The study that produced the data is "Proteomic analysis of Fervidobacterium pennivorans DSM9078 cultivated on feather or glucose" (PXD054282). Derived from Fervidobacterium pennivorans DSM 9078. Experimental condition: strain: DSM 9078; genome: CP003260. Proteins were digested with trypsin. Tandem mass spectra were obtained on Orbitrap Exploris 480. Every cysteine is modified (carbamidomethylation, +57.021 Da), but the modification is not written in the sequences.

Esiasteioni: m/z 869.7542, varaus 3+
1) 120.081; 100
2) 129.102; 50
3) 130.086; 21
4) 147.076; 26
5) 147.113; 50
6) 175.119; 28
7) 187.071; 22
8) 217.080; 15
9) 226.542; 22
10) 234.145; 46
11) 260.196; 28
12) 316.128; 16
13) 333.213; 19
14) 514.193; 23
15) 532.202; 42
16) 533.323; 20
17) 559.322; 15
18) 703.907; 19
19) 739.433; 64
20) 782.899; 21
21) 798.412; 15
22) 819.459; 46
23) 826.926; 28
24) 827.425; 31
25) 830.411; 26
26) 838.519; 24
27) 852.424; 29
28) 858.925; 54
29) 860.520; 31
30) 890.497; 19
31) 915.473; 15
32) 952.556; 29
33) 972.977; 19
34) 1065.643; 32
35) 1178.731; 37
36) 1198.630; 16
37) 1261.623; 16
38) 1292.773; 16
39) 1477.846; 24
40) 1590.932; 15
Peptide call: EGFDTIDIGPGLMSM[+15.9949]HAPFELVSK
Confidence: 0.85
Mods: oxidation on M15; Chemical formula: C116H179N27O37S2; Intensity explained: 56%; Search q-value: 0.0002; Protein: M18 family aminopeptidase (Ferpe_0782, H9UBK6); Residues: 407-430; Order taken from the database: E1-G2, F3-I6, P10-M13, S14-H16, P18-L21
Peak labels:
147.113 y1
234.145 y2
333.213 y3
819.459 y7
890.497 y8
1261.623 y11
830.411 y15^2+
858.925 y16^2+
915.473 y17^2+
972.977 y18^2+
187.071 b2
129.102 y1-H2O
130.086 y1-NH3
798.412 y15-CH4SO^2+
826.926 y16-CH4SO^2+
316.128 b3-H2O
532.202 b5-H2O
217.080 int DT
120.081 immonium F
827.425 y16-CH4SO^2+ M+1